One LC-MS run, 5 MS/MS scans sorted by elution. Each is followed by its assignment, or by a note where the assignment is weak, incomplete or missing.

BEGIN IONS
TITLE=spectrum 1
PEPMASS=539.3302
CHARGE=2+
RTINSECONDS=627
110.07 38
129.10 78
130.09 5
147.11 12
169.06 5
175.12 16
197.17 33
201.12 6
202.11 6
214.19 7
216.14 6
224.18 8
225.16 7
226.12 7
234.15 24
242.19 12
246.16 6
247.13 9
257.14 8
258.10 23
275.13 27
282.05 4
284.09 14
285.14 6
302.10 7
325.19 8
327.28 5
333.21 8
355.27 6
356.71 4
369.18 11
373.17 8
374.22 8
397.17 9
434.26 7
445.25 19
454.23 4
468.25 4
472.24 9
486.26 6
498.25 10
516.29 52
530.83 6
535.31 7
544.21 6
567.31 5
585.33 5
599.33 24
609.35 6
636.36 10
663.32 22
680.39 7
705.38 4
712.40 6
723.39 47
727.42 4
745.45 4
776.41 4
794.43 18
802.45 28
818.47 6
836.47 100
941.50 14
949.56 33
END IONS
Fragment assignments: {"147.11": "y1+", "723.39": "y6+", "836.47": "y7+", "949.56": "y8+", "242.19": "b2+", "355.27": "b3+", "129.10": "y1-H2O+", "130.09": "y1-NH3+", "374.22": "y3-NH3+", "224.18": "b2-H2O+", "225.16": "b2-NH3+", "214.19": "a2+", "327.28": "a3+"}
Ranked matches: {"KLIQFGLMK": "medium, 70%"}
Another precursor seems to contribute: HFNAPSHIR (2+), giving y1+ 175.12, b2+ 285.14, y5+ 609.35, y6+ 680.39, y7+ 794.43, y8+ 941.50

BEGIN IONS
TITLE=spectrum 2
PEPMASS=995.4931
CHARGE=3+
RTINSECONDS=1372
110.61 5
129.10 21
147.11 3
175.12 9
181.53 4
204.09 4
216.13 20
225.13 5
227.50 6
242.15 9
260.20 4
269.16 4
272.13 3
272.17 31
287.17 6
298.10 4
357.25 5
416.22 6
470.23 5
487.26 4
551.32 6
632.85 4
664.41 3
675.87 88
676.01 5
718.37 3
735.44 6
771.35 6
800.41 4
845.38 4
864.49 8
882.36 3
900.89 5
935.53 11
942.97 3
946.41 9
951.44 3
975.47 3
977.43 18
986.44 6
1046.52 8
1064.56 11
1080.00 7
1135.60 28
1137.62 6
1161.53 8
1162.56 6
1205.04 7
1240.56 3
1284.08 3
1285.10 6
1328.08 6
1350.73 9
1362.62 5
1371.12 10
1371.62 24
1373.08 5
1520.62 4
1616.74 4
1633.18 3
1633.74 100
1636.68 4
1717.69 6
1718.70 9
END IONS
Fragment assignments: no ion series assigned
Ranked matches: not identified

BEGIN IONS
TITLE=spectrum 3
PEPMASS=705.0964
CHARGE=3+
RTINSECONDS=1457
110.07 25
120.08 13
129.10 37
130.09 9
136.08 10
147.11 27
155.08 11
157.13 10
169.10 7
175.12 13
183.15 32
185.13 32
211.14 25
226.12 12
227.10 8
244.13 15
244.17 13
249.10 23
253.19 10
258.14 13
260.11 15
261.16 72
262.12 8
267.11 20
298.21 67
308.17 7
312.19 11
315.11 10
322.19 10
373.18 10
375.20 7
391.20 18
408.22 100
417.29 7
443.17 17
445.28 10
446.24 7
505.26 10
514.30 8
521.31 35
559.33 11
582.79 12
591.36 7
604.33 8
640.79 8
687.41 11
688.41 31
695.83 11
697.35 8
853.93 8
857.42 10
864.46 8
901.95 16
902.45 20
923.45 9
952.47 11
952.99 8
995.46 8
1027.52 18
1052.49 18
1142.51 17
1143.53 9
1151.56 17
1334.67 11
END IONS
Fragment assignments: no ion series assigned
Ranked matches: no peptide assigned

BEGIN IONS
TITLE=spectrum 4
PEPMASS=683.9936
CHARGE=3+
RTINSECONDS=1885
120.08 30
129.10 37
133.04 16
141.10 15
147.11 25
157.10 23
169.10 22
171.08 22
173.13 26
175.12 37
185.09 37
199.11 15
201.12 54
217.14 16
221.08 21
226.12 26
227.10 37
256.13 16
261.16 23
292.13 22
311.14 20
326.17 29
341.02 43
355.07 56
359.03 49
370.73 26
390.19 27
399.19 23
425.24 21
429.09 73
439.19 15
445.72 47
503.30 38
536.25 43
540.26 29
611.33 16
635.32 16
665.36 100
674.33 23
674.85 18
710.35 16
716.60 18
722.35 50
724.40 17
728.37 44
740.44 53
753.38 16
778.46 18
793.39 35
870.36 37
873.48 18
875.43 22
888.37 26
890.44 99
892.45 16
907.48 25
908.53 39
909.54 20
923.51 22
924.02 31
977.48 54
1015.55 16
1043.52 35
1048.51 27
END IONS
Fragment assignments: no ion series assigned
Ranked matches: unassigned

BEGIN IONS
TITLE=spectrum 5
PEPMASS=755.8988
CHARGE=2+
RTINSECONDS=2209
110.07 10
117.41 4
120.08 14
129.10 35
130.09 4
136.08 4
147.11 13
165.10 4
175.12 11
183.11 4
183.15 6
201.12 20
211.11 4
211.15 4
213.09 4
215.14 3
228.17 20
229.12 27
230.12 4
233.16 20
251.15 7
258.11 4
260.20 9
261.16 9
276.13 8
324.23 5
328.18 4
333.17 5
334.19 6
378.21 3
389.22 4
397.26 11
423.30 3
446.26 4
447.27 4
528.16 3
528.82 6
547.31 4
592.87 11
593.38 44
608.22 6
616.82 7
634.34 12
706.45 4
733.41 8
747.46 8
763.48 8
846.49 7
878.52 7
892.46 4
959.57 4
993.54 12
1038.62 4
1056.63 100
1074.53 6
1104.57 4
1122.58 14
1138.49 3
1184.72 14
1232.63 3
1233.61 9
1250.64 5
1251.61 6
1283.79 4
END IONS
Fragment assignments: {"147.11": "y1+", "733.41": "y6+", "846.49": "y7+", "993.54": "y8+", "1122.58": "y9+", "1250.64": "y10+", "261.16": "b2+", "389.22": "b3+", "129.10": "y1-H2O+", "130.09": "y1-NH3+", "1104.57": "y9-H2O+", "1232.63": "y10-H2O+", "1233.61": "y10-NH3+", "616.82": "y10-H2O++", "233.16": "a2+", "120.08": "F immonium"}
Ranked matches: {"LFQEM(+15.99)LDTLKEK": "fairly high, 90%"}
PTMs: oxidation on M5
Theoretical neutral mass: 1509.7749 Da
Error: +5.4 ppm
Matched intensity: 27%
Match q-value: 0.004
Another precursor seems to contribute: EVVKPLLVSTLGEK (2+), giving b2+ 229.12, y4+ 446.26, y5+ 547.31, y6+ 634.34, y9+ 959.57, y10+ 1056.63, y11+ 1184.72, y12+ 1283.79

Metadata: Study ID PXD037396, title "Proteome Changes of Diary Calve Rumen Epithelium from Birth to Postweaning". This sample is of Bos taurus origin. Conditions of this sample: strain: Holstein; material: rumen epithelium. Cleavage enzyme: trypsin. Peptides were fragmented with HCD and the spectra were recorded on Q Exactive HF.